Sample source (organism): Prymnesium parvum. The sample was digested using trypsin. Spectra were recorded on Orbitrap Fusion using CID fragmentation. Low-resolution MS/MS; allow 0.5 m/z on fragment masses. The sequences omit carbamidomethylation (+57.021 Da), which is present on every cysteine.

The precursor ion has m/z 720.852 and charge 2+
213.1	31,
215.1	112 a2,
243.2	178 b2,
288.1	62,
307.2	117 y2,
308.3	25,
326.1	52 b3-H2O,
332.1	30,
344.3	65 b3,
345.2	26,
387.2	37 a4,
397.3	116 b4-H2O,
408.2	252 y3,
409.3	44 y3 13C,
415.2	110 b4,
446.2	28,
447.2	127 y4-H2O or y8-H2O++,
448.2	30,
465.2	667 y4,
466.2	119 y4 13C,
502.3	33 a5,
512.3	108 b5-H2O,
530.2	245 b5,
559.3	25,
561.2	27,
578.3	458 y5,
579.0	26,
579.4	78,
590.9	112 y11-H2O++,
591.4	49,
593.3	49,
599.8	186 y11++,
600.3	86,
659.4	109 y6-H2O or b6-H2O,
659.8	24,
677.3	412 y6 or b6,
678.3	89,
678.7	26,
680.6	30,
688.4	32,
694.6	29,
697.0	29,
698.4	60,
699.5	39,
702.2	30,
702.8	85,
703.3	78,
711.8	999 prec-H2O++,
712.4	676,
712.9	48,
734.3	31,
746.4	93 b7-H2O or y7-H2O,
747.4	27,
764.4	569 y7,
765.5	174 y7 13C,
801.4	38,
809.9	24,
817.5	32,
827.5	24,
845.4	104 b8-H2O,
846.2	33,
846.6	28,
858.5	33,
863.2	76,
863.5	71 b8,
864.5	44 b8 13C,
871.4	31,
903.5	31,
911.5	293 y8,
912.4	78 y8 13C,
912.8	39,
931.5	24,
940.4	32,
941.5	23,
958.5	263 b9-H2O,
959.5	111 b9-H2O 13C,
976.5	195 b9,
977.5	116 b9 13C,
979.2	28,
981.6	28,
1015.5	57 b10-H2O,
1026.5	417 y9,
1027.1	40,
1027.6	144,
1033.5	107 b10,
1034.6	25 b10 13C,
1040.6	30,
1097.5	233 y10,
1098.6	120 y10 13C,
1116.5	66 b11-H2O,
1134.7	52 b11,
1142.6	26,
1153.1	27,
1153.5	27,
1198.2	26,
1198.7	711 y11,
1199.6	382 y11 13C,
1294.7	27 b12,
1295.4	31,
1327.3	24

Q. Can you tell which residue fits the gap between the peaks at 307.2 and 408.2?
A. A difference of 101.0 is observed; it matches threonine (T), residue mass 101.0.

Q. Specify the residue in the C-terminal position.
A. Lysine, i.e. K.

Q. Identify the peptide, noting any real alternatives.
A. LETADFSVLGTCK, probability 99%